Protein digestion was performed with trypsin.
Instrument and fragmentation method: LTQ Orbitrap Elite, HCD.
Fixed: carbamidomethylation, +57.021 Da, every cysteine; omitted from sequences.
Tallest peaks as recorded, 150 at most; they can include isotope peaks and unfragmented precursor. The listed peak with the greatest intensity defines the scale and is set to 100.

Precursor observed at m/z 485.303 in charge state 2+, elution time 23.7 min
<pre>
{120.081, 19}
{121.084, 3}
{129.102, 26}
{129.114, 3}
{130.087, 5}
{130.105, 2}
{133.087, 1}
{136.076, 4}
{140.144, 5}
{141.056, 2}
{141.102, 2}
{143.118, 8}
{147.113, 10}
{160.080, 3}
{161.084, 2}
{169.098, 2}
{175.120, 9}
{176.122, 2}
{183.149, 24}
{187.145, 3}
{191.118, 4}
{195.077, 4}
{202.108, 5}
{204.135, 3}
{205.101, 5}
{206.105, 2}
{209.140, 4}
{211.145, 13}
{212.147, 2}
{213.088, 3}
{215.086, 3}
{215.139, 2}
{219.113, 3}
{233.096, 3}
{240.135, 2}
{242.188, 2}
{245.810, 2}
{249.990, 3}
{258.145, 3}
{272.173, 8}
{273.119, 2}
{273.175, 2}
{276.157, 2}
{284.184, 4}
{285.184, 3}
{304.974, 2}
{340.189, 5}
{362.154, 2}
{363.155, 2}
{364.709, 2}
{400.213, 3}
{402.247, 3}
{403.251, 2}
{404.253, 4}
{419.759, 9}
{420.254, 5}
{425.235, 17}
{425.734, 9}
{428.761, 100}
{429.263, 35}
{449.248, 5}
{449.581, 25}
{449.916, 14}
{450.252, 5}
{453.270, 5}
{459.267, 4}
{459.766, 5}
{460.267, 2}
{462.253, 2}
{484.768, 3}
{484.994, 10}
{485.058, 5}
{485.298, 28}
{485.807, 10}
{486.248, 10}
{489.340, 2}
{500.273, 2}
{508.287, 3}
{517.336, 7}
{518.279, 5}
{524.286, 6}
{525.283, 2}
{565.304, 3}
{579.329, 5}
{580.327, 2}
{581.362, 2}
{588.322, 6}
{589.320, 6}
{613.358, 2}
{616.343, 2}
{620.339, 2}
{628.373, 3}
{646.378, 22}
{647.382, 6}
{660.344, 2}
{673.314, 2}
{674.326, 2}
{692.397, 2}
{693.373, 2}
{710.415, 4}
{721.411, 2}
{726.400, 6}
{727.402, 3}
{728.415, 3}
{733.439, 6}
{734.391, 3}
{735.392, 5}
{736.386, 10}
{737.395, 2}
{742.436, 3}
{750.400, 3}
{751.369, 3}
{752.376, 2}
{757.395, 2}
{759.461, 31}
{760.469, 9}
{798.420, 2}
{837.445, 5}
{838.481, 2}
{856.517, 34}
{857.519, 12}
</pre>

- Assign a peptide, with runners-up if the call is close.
  IPLELKEK
Probability correct: 0.99

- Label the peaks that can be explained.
  y7^2 at 428.761, y7^2+i at 429.263, y7 at 856.517, y6 at 759.461, y1-H2O at 129.102, a2 at 183.149, y5 at 646.378, b2 at 211.145, y7+i at 857.519, y1 at 147.113, y7-H2O^2 at 419.759, y6+i at 760.469, y4 at 517.336, y5+i at 647.382, y1-NH3 at 130.087, PLE internal at 340.189, b4 at 453.270, PLELKE internal at 710.415, y3 at 404.253, y2-H2O at 258.145, y6-NH3 at 742.436, y5-H2O at 628.373, y1-H2O+i at 130.105, ELKE internal at 500.273, LK internal at 242.188, y2 at 276.157, b2+i at 212.147

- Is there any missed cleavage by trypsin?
  1, located after K6.